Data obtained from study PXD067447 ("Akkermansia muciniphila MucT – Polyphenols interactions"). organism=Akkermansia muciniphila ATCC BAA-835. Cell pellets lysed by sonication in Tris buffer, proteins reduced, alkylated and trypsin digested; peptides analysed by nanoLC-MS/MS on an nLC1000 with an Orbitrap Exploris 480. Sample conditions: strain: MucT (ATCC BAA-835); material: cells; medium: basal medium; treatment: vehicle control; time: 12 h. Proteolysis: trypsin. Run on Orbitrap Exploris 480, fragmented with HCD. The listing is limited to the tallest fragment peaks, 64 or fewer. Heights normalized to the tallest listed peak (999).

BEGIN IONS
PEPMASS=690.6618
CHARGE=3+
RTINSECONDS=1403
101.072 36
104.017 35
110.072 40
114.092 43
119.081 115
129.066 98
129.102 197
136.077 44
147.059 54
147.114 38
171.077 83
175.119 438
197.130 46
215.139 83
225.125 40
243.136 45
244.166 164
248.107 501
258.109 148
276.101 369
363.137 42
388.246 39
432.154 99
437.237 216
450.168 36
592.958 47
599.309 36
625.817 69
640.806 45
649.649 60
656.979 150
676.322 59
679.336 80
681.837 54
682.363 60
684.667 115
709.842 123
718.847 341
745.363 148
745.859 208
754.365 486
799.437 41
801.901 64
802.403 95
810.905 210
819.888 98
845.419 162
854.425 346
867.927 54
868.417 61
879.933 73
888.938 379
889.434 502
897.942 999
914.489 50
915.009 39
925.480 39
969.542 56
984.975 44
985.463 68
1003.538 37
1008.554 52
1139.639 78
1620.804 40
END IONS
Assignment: TC[Propionamide]SSLAGEVYDRAEEGRR, 75% or something else, 25%
Fragment matches:
y1 175.119
y3 388.246
y7²⁺ 437.237
y10²⁺ 625.817
y12²⁺ 718.847
y13²⁺ 754.365
y14 1620.804
y14²⁺ 810.905
y15²⁺ 854.425
y16²⁺ 897.942
y17³⁺ 656.979
b2 276.101
b3 363.137
b4 450.168
y12-H2O²⁺ 709.842
y13-H2O²⁺ 745.363
y13-NH3²⁺ 745.859
y14-H2O²⁺ 801.901
y14-NH3²⁺ 802.403
y15-H2O²⁺ 845.419
y16-H2O²⁺ 888.938
y16-NH3²⁺ 889.434
b4-H2O 432.154
a2 248.107
int AG-CO 101.072
int AG 129.066
int AGE 258.109
immonium Y 136.077